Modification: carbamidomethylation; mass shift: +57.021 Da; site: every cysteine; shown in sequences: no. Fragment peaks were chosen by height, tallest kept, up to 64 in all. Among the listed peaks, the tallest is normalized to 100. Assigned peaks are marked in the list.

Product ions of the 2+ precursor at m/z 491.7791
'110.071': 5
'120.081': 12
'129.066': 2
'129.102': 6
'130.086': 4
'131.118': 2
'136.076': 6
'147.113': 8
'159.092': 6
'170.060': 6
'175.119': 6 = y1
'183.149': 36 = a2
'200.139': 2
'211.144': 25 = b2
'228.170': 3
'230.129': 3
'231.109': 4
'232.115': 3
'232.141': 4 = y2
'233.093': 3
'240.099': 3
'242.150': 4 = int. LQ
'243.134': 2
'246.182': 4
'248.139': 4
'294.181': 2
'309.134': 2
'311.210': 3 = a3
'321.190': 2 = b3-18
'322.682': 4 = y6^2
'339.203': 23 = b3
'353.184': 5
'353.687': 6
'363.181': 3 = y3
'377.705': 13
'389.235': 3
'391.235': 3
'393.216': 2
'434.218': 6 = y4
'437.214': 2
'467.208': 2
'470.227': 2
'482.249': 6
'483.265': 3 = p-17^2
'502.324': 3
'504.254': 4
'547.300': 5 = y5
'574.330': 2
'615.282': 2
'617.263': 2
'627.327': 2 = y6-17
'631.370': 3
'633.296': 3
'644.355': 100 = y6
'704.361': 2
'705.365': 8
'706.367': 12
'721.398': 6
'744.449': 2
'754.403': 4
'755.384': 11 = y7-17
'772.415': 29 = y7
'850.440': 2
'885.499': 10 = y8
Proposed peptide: PLQPLAMGR
Estimated probability: 0.99
PTMs: none | Share of listed intensity explained: 59% | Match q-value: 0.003 | Observed mass: 981.544 Da | Residues whose order the peaks leave open: none

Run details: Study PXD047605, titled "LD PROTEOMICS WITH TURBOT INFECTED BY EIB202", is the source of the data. Organism(s): Scophthalmus maximus. Experimental condition: material: liver lipid droplets; time: 48 hours post-injection; treatment: PBS injection (control). Cleaved with trypsin. The mass spectrometer used was Q Exactive HF, with HCD as the fragmentation method.